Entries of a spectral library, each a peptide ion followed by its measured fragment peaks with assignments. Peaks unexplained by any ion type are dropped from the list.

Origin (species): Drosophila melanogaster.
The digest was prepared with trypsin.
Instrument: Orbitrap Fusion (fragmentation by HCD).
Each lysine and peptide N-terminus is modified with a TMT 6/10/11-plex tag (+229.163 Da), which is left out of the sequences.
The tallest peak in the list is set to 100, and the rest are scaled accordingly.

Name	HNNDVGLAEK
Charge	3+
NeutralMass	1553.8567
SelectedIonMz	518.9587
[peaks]
143.118 7 GL-CO internal
157.134 2 LA-CO internal
171.113 3 GL internal
173.093 3 AE-CO internal
184.119 2 b(1)++
185.129 1 LA internal
201.088 2 AE internal
229.094 2 NN internal
230.078 1 ND internal
230.171 21 tag ion
241.140 14 b(2)++
242.150 1 GLA internal
244.158 3 y(2)-H2O++
289.157 1 b(3)-H2O++
289.649 4 b(3)-NH3++
298.162 27 b(3)++
339.235 3 a(1)+
344.121 2 NND internal
346.671 5 b(4)-H2O++
347.163 24 b(4)-NH3++
355.675 100 b(4)++
367.230 16 b(1)+
376.277 32 y(1)+
396.205 1 b(5)-H2O++
405.210 4 b(5)++
424.716 2 b(6)-H2O++
425.208 5 b(6)-NH3++
433.721 21 b(6)++
481.275 5 b(2)+
487.310 4 y(2)-H2O+
505.321 27 y(2)+
558.348 1 y(3)-H2O+
576.358 37 y(3)+
578.291 1 b(3)-NH3+
595.318 3 b(3)+
689.444 5 y(4)+
692.336 1 b(4)-H2O+
693.318 1 b(4)-NH3+
710.346 22 b(4)+
746.465 17 y(5)+
809.416 3 b(5)+
866.438 11 b(6)+
Match probability: 99%

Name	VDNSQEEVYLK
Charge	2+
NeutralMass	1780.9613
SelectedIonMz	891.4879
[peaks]
136.075 4 Imm-Y
230.170 100 tag ion
241.081 8 EE-H2O internal
259.092 14 EE internal
301.243 22 a(1)+
329.238 23 b(1)+
376.275 58 y(1)+
444.264 51 b(2)+
489.358 29 y(2)+
530.312 5 a(3)+
558.307 16 b(3)+
617.344 7 a(4)+
627.328 2 b(4)-H2O+
645.338 12 b(4)+
652.421 35 y(3)+
745.402 7 a(5)+
751.490 15 y(4)+
755.385 2 b(5)-H2O+
773.397 17 b(5)+
862.521 3 y(5)-H2O+
874.441 7 a(6)+
880.532 12 y(5)+
882.481 4 precursor-H2O++
882.979 11 precursor-NH3++
883.478 14 precursor-NH3++ iso1
885.410 2 b(6)-NH3+
902.440 22 b(6)+
1003.487 9 a(7)+
1009.575 8 y(6)+
1013.472 2 b(7)-H2O+
1014.454 4 b(7)-NH3+
1031.481 43 b(7)+
1102.554 5 a(8)+
1113.524 3 b(8)-NH3+
1120.611 2 y(7)-NH3+
1130.549 27 b(8)+
1137.631 3 y(7)+
1138.636 3 y(7)+ iso1
1224.662 5 y(8)+
1265.615 3 a(9)+
1266.622 3 a(9)+ iso1
1276.583 2 b(9)-NH3+
1293.613 15 b(9)+
1294.615 17 b(9)+ iso1
1338.706 6 y(9)+
1339.709 7 y(9)+ iso1
1406.696 6 b(10)+
1407.699 7 b(10)+ iso1
1453.736 5 y(10)+
1454.736 8 y(10)+ iso1
Match probability: 99%